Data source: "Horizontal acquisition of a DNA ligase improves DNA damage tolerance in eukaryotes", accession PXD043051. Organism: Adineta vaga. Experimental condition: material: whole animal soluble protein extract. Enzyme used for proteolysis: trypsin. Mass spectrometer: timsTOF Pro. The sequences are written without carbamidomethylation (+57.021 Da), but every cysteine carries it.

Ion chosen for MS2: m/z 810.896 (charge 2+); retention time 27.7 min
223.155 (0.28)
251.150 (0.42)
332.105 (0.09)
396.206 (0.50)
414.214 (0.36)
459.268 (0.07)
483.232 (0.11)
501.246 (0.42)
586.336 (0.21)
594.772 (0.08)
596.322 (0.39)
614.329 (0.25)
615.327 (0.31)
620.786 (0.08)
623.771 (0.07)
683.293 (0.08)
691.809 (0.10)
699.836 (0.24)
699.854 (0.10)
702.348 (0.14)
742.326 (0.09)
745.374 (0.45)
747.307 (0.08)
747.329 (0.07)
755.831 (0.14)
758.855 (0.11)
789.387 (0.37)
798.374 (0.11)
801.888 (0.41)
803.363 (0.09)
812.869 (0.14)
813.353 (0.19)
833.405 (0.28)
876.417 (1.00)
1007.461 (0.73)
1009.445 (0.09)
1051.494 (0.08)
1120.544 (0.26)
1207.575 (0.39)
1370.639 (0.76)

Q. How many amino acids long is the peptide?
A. The peptide has 14 residues.

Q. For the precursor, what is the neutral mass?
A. Neutral mass: 1619.777 Da; formula: (m/z − 1.00728) × 2.

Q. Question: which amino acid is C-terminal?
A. Arginine [R].

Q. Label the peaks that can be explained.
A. 615.33 -> y5, 702.35 -> y6, 789.39 -> y7, 876.42 -> y8, 1007.46 -> y9, 1120.54 -> y10, 1207.58 -> y11, 1370.64 -> y12, 251.15 -> b2, 414.21 -> b3, 501.25 -> b4, 614.33 -> b5, 745.37 -> b6, 396.21 -> b3-H2O, 483.23 -> b4-H2O, 596.32 -> b5-H2O, 223.16 -> a2, 586.34 -> a5, 801.89 -> precursor-H2O 2+

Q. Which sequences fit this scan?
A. HIYSLMSSSSQQPR, 99%

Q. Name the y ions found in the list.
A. y5, y6, y7, y8, y9, y10, y11 and y12.

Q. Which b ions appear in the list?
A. b2, b3, b4, b5 and b6.